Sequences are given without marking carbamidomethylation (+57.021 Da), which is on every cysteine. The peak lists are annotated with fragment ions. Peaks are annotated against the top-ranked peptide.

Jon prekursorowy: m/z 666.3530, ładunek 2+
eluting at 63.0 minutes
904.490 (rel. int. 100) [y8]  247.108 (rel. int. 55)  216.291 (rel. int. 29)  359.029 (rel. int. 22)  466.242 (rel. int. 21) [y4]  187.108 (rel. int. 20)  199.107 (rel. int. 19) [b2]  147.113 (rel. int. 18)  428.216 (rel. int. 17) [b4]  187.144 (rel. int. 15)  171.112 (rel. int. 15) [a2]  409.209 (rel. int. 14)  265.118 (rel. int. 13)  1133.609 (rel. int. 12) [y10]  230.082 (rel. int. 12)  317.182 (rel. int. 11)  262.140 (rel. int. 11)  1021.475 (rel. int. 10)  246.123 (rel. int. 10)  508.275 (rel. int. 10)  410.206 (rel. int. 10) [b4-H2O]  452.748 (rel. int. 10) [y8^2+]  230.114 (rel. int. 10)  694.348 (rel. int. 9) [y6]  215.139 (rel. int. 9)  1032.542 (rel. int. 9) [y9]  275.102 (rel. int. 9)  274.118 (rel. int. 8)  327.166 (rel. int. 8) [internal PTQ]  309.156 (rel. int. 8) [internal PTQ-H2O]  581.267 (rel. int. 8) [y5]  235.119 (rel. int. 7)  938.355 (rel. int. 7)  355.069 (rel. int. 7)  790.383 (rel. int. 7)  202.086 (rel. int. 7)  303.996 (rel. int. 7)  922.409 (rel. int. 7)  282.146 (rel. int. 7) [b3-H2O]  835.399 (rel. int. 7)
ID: TPTQPLLDSGFR (confidence 99%)
Formula: C59H94N16O19
Source protein: Tensin-1 (TNS1, Q9GLM4)
Location: 1254-1265
Taxon: Bos taurus
Stretches of unproven order: T1-P2, P5-L6, S9-R12

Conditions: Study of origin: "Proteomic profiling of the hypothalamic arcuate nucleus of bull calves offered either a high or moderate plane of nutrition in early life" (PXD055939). Derived from Bos taurus. Sample details: material: hypothalamic arcuate nucleus. Proteins were subjected to digestion with trypsin. Data were collected with HCD fragmentation on Q Exactive HF.